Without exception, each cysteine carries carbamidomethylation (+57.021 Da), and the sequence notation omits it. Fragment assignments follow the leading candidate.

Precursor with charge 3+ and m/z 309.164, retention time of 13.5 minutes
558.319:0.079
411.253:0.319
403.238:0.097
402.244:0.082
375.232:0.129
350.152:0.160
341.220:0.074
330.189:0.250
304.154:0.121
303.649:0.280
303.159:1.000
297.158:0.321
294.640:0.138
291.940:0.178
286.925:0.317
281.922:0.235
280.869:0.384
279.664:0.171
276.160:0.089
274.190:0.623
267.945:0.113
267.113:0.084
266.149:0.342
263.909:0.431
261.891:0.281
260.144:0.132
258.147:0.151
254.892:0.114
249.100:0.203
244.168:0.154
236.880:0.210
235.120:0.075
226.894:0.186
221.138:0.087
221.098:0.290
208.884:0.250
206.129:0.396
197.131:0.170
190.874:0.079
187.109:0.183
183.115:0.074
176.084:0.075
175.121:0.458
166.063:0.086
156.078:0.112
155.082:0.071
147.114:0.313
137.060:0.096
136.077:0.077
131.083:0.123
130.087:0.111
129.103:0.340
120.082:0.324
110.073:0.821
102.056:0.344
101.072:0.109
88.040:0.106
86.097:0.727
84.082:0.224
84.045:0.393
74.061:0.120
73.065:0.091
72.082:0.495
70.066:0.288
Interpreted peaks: 175.121 y1 +R | 274.190 y2 +V | 411.253 y3 +H | 206.129 y3(2+) | 558.319 y4 +F | 279.664 y4(2+) | 330.189 y5(2+) +T | 266.149 y6(3+) +H | 267.113 b2 +EH | 249.100 b2-H2O | 350.152 b3-H2O | 102.056 a1 | 303.159 parent-H2O(3+) | 72.082 imm. V | 74.061 imm. T | 84.045 imm. E-H2O | 110.073 imm. H | 120.082 imm. F
Interpretation: EHTFHVR
Est. probability: 98%
Modified residues: none; Monoisotopic mass: 924.4566 Da; Explained intensity: 44%; Backbone bonds with an ion: 6 of 6; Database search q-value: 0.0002; Protein's organism: Homo sapiens

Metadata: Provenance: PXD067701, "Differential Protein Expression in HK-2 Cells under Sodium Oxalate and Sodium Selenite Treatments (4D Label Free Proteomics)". The origin of the sample is Homo sapiens. Conditions of this sample: strain: HK-2; material: cells. Proteins were subjected to digestion with trypsin. Measured on Q Exactive (HCD).